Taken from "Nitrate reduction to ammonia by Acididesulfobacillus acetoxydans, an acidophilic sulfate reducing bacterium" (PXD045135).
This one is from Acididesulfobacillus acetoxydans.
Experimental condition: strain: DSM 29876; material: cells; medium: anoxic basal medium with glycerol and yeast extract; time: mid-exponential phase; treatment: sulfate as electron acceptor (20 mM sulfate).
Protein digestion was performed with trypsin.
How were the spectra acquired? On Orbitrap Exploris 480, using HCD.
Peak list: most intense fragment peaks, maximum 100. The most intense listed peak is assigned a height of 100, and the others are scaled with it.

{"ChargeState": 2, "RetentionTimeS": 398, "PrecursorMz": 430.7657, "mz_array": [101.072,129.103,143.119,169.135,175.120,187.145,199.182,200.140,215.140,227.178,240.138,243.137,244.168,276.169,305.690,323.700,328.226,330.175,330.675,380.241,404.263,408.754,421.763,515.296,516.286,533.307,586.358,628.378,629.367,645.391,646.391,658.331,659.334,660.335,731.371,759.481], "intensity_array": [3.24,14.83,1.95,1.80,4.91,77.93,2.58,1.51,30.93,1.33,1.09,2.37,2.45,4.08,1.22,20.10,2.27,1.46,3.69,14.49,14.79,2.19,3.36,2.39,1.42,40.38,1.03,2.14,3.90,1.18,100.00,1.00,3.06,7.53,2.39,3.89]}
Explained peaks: 175.120: y(1); 276.169: y(2); 404.263: y(3); 533.307: y(4); 646.391: y(5); 323.700: y(5) 2+; 759.481: y(6); 380.241: y(6) 2+; 215.140: b(2); 328.226: b(3); 515.296: y(4)-H2O; 516.286: y(4)-NH3; 628.378: y(5)-H2O; 629.367: y(5)-NH3; 187.145: a(2); 421.763: precursor-H2O 2+; 199.182: int LL-CO; 227.178: int LL; 243.137: int LE
Sequences that fit:
1) TLLEKTR (confidence 99%)
Mods: none | Molecular formula: C37H69N11O12 | Theoretical neutral mass: 859.5127 Da | Intensity explained: 87% | From protein: Global transcriptional regulator CodY (codY, A0A8S0XCK3) | Residues: 3-9 | Neutral mass: 859.517 Da